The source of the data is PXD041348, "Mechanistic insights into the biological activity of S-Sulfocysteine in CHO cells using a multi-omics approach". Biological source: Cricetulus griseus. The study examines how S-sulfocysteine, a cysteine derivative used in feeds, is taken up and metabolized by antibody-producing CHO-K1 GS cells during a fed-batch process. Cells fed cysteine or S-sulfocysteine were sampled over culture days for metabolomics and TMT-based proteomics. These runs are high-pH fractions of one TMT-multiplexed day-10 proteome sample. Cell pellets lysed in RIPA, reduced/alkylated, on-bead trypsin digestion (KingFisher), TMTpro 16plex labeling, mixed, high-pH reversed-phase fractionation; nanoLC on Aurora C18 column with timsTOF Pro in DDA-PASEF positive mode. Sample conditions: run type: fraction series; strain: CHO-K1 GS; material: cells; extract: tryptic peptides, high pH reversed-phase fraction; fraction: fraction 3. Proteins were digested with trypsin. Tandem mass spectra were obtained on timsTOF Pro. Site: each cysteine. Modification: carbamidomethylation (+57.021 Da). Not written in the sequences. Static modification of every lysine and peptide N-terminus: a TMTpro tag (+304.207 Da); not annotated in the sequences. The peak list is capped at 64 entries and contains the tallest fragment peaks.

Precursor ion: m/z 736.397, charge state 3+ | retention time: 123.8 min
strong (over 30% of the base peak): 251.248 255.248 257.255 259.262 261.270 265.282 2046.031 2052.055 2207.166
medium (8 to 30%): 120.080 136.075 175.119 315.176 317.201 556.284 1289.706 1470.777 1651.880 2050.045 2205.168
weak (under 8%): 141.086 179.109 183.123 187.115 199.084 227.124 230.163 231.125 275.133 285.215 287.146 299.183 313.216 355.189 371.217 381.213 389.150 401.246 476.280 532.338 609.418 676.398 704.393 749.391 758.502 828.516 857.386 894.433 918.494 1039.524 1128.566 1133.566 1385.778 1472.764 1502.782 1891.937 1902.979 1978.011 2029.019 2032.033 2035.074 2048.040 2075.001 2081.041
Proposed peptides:
1) NGIDVDKWDYFAR | 90%
Intensity explained: 19%
Bond coverage: 6 of 12
Measured neutral mass: 2206.169 Da
Order not shown by the fragments: N1-G2, I3-D4, V5-D6, W8-D9, Y10-A12
Identified fragments:
120.080 → imm(F)
136.075 → imm(Y)
175.119 → y1
476.280 → b2
556.284 → y4
676.398 → a4
704.393 → b4
857.386 → y6
918.494 → b6
1289.706 → y7
1651.880 → b9
2207.166 → p